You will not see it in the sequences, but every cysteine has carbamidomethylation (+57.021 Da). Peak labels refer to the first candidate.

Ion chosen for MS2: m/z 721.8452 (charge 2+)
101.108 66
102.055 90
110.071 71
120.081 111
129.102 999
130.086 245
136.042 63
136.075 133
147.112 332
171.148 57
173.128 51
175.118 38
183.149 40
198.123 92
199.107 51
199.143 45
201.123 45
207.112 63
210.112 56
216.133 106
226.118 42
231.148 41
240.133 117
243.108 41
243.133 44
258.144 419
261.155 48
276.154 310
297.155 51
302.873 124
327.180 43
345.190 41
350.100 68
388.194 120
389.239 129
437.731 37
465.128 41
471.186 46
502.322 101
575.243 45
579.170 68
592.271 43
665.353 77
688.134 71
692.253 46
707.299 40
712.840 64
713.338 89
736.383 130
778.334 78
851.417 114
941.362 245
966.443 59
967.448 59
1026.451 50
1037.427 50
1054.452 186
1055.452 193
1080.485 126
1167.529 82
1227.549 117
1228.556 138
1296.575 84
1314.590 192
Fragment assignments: 129.102 y1-H2O; 258.144 y2-H2O; 147.112 y1; 276.154 y2; 941.362 b8; 130.086 y1-NH3; 1055.452 b9 isotope; 1314.590 y11; 1054.452 b9; 1228.556 y10 isotope; 736.383 y6; 389.239 y3; 1080.485 y9; 1227.549 y10; 851.417 y7; 120.081 imm(F); 216.133 b2; 502.322 y4; 198.123 b2-H2O; 102.055 imm(E); 713.338 parent-NH3++; 1296.575 b11; 1167.529 b10; 778.334 b7; 665.353 y5; 350.100 internal DAM(diox); 101.108 a1; 712.840 parent-H2O++; 967.448 y8 isotope; 966.443 y8; 199.107 b2-NH3; 1026.451 a9; 1037.427 b9-NH3; 471.186 b8++; 575.243 b5-NH3; 243.133 internal IE; 592.271 b5; 345.190 b3-H2O; 465.128 internal DDAM(diox); 707.299 b6
Top candidate: KSFNDDAM(diox)LIEK
Estimated confidence: 0.90
Monoisotopic mass: 1441.6759 Da | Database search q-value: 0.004 | Protein match: Methylcrotonoyl-CoA carboxylase subunit alpha, mitochondrial (Mccc1, Q99MR8) | Position in protein: 233-244 | Protein's organism: Mus musculus | Order not fixed by the main ion series: none

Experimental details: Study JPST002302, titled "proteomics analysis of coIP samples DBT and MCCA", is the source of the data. organism=Mus musculus. Experimental condition: genotype: wild type; treatment: anti-MCCA antibody pull-down. Digestion of the proteins employed trypsin. Fragment spectra were generated by HCD and measured on Q Exactive.